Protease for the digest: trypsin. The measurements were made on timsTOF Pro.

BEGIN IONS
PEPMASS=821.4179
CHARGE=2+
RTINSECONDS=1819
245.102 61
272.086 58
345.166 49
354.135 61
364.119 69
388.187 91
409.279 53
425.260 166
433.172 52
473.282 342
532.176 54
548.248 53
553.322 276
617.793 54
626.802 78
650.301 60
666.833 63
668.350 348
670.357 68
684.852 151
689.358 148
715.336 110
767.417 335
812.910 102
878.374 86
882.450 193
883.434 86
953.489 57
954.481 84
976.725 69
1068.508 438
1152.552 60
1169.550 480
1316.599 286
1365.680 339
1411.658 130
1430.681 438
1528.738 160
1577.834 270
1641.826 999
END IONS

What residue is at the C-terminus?
Residue: arginine (R).

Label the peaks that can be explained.
y_3 +HIR (425.260), y_5 +GA (553.322), y_6 +D (668.350), y_7 +V (767.417), y_8 +D (882.450), y_9 +A (953.489), y_10 +D (1068.508), y_11 +T (1169.550), y_12 +M(+15.99) (1316.599), y_13^2+ +L (715.336), y_14 +V (1528.738), b_4 (473.282), b_6 +TD (689.358), y_13-CH4SO (1365.680), y_13-H2O (1411.658), b_4-CH4SO (409.279), precursor-NH3^2+ (812.910), precursor (1641.826), internal M(+15.99)TD (364.119)

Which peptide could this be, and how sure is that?
IVLM(+15.99)TDADVDGAHIR (99%)